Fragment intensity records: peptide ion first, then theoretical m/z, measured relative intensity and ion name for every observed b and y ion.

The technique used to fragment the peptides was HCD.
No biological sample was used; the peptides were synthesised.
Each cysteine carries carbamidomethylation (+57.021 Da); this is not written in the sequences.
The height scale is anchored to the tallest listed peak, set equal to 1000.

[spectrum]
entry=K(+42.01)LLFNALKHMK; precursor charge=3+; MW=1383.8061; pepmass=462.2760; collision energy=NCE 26
ProductMz | int | Annotation
---: | ---: | ---:
147.113 | 80 | y1
278.153 | 60 | y2
284.197 | 200 | b2
328.699 | 20 | y5++
329.700 | 20 | b5++
364.218 | 20 | y6++
397.281 | 90 | b3
415.212 | 90 | y3
421.239 | 80 | y7++
494.773 | 270 | y8++
543.307 | 150 | y4
544.349 | 30 | b4
551.315 | 1000 | y9++
554.337 | 30 | b9++
607.858 | 450 | y10++
619.858 | 20 | b10++
656.391 | 90 | y5
658.392 | 40 | b5
727.428 | 60 | y6
729.429 | 50 | b6
841.471 | 100 | y7
988.540 | 50 | y8

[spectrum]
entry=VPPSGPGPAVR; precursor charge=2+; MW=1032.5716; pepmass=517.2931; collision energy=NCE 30
ProductMz | int | Annotation
---: | ---: | ---:
175.119 | 20 | y1
197.128 | 130 | b2
419.233 | 120 | y9++
467.759 | 1000 | y10++
596.352 | 30 | y6
653.373 | 40 | y7
740.405 | 50 | y8
837.458 | 560 | y9
934.510 | 10 | y10

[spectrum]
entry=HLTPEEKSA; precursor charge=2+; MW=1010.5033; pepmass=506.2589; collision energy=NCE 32
ProductMz | int | Annotation
---: | ---: | ---:
177.087 | 190 | y2
251.150 | 1000 | b2
305.182 | 220 | y3
352.198 | 540 | b3
434.225 | 190 | y4
461.735 | 190 | b8++
578.293 | 220 | b5
660.320 | 340 | y6
707.336 | 340 | b6
761.368 | 370 | y7
835.431 | 100 | b7